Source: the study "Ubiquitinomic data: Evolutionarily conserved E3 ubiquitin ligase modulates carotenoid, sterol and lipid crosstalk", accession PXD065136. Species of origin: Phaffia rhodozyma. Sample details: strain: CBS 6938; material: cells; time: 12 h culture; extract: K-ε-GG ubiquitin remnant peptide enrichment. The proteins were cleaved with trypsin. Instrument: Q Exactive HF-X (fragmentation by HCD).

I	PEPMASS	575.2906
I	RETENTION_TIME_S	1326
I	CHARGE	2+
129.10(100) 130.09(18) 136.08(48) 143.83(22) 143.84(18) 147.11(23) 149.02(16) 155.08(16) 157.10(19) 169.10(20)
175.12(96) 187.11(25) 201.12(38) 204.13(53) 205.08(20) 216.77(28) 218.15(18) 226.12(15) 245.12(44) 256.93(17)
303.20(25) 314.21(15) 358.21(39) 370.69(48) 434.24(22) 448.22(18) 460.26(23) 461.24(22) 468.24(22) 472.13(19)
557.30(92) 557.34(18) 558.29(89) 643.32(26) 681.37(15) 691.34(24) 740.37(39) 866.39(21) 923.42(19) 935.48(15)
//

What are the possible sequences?
1. VDC(+57.02)K(+114.04)VMVGK, probability 99%

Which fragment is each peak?
129.10 y_1-H2O; 130.09 y_1-NH3; 147.11 y_1; 187.11 a_2; 204.13 y_2; 303.20 y_3; 434.24 y_4; 468.24 y_7²⁺; 935.48 y_7